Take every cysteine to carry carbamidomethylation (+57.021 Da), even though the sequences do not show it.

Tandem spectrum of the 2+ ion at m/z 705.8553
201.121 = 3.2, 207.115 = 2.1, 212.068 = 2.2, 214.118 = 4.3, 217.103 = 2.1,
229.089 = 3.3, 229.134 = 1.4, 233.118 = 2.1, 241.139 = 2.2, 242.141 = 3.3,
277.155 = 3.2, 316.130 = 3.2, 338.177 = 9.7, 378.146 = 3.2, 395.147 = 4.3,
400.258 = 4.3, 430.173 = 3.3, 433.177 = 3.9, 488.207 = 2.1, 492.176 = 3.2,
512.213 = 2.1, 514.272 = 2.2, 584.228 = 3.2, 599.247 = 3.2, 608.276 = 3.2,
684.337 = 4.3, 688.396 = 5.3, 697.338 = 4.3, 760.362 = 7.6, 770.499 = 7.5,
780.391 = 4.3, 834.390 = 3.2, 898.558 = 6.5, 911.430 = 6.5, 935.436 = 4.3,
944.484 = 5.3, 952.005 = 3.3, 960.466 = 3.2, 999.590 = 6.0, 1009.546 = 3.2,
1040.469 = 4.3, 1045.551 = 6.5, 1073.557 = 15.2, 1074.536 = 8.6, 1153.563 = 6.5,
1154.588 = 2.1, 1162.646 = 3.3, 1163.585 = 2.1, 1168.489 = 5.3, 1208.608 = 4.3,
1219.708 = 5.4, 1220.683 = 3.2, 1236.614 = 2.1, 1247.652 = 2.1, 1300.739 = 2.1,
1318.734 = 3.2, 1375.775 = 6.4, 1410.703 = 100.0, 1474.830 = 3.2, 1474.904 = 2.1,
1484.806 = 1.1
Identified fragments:
338.177 → y2
697.338 → prec-NH3++
760.362 → b6
780.391 → y6
911.430 → y7
944.484 → b8
1040.469 → y8
1153.563 → y9
1236.614 → b10
1410.703 → prec
Leading candidate: TRLEMEIAEYR
Match confidence: fairly high
Next best: n/a
Modified residues: none
Error: -0.9 ppm
Explained intensity: 44%
Backbone bonds with an ion: 8 of 10
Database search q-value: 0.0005
Precursor neutral mass: 1409.696 Da
Residues whose order the peaks leave open: T1-R2, I7-A8

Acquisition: Material from Oncorhynchus mykiss was analysed. Experimental condition: material: posterior intestinal mucosa; treatment: mock exposure (sterile tryptic soya broth); time: 3 days post exposure; extract: FASP tryptic digest. Digested with trypsin. The mass spectrometer used for acquisition was TripleTOF 5600.